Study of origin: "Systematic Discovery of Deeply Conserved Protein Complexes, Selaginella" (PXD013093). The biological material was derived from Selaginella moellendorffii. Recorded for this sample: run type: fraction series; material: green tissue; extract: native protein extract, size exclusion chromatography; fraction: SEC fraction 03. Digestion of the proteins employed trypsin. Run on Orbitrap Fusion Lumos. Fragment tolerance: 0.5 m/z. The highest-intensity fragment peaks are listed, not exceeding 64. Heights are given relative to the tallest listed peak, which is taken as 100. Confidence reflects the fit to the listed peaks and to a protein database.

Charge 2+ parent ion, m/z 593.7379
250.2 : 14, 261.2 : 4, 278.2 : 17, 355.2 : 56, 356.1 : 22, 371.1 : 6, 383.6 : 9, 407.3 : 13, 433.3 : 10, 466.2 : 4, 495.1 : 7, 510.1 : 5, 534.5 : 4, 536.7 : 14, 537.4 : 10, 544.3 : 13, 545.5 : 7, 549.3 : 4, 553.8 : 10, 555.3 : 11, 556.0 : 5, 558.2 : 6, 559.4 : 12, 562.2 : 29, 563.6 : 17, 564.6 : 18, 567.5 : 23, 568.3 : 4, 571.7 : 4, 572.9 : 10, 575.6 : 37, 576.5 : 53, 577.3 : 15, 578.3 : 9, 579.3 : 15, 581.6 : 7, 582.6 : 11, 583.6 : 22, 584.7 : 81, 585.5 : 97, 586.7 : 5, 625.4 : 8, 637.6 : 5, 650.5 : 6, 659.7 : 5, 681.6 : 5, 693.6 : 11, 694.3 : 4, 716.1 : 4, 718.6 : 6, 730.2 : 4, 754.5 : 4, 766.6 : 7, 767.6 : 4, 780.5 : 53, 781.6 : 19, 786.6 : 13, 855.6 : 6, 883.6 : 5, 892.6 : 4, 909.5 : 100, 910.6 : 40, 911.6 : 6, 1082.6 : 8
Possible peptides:
#1 NYESMEEER - 99%
Chemical formula: C47H71N13O21S | Monoisotopic mass: 1185.4608 Da | Precursor mass error: +0.4 ppm | Matched intensity: 41% | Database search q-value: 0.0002 | Precursor neutral mass: 1185.461 Da
Matched peaks: a2 = 250.2, b2-NH3 = 261.2, b2 = 278.2, b3 = 407.3, y3 = 433.3, y4-H2O = 544.3, y4 = 562.2, prec-H2O 2+ = 584.7, b5 = 625.4, y5 = 693.6, b6 = 754.5, y6 = 780.5, y6 iso1 = 781.6, b7 = 883.6, y7-NH3 = 892.6, y7 = 909.5, y7 iso1 = 910.6